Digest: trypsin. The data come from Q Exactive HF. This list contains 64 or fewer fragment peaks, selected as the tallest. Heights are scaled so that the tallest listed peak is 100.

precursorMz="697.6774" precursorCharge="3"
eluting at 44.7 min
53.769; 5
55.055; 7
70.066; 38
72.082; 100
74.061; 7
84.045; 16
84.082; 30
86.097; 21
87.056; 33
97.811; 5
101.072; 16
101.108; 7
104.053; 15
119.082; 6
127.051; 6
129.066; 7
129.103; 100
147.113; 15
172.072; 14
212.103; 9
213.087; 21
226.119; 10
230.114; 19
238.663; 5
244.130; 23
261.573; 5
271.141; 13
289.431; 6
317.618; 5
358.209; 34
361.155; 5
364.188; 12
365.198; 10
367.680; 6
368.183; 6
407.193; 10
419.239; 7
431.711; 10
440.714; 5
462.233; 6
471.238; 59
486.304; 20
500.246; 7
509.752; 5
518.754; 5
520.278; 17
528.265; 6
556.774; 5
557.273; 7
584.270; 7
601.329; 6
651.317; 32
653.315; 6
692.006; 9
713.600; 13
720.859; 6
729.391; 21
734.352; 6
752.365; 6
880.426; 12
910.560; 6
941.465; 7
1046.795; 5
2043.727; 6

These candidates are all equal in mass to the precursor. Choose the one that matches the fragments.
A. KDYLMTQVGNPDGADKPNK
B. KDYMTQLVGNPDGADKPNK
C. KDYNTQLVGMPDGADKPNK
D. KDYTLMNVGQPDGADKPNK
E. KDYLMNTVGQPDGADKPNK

KDYLMTQVGNPDGADKPNK, option A. The b and y ion matches total 19 for A, 16 for B, 11 for C, 12 for D and 14 for E.

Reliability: 99%
Peak assignments:
immonium P 70.066
immonium V 72.082
y1²⁺ 74.061
immonium Q-NH3 84.045
immonium K-NH3 84.082
immonium L/I 86.097
immonium N 87.056
immonium Q 101.072
a1 101.108
immonium M 104.053
GA internal 129.066
y1-H2O 129.103
y1 147.113
GN internal 172.072
NP internal 212.103
PD internal 213.087
b2-H2O 226.119
TQ internal 230.114
b2 244.130
VGN internal 271.141
y3 358.209
MTQ internal 361.155
y7²⁺ 365.198
b6-H2O²⁺ 367.680
b3 407.193
b7-H2O²⁺ 431.711
b7²⁺ 440.714
y9-H2O²⁺ 462.233
y9²⁺ 471.238
y4 486.304
b9-H2O²⁺ 509.752
b4 520.278
y10²⁺ 528.265
y11²⁺ 556.774
y11²⁺ isotope 557.273
PDGADK internal 584.270
y5 601.329
b5 651.317
prec-NH3³⁺ 692.006
y14²⁺ 720.859
y7 729.391
b6-H2O 734.352
b6 752.365
b7 880.426
y9 941.465